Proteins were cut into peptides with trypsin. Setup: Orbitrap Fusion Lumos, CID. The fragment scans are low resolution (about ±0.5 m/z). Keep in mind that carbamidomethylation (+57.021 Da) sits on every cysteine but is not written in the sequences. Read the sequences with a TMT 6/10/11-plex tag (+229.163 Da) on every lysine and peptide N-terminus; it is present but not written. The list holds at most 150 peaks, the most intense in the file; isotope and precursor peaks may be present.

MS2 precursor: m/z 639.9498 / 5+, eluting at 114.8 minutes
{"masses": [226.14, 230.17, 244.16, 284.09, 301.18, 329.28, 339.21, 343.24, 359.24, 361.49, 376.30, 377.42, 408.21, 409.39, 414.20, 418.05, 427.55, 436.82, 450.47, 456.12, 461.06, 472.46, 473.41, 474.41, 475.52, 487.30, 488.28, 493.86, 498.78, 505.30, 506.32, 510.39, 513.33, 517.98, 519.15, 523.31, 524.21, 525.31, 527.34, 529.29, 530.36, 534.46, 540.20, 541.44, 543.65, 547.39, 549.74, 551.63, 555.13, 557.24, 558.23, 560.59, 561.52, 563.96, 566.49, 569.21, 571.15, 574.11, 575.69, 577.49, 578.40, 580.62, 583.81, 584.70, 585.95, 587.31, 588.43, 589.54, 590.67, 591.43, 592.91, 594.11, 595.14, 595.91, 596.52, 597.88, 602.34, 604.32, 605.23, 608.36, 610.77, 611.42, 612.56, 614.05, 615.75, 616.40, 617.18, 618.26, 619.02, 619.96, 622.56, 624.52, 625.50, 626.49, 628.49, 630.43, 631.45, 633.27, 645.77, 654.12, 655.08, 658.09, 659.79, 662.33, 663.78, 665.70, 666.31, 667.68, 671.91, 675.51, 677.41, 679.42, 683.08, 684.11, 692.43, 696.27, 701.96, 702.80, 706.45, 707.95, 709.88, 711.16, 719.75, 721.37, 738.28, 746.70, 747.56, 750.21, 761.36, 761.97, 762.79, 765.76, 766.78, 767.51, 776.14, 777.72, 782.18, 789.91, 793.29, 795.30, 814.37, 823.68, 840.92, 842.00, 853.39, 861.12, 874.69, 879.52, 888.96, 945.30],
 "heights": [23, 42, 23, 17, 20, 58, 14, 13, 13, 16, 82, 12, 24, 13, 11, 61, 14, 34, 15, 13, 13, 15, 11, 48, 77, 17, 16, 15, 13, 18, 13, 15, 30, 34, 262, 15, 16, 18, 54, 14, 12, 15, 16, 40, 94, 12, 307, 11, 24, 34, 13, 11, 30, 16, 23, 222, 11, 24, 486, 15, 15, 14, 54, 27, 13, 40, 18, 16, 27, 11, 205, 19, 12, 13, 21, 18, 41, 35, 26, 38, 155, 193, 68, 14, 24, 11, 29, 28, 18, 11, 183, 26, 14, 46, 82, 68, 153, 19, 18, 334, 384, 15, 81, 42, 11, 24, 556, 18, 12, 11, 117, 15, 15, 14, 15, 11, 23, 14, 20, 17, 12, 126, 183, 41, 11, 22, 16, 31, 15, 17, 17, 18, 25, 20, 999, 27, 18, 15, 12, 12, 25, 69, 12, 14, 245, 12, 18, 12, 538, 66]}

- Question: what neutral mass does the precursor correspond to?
  The neutral mass is 3194.713 Da, from (m/z − 1.00728) × 5.

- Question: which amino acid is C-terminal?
  That is lysine (K).

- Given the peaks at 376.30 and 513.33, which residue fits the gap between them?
  Gap 137.03: histidine (H), residue mass 137.06.

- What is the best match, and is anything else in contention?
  {"ADALASAAGHLDDLPGALSALSDLHAHK": "confident, 99%"}

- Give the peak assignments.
  301.18 (b1), 376.30 (y1), 377.42 (y1 iso1), 513.33 (y2), 519.15 (y7 2+), 549.74 (y14 3+), 575.69 (y8 2+), 610.77 (y9 2+), 711.16 (y11 2+), 719.75 (b13 2+), 721.37 (y4), 776.14 (b14 2+), 853.39 (b16 2+), 888.96 (b17 2+)

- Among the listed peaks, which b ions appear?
  b1, b13, b14, b16 and b17.

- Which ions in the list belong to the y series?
  y1, y2, y4, y7, y8, y9, y11 and y14.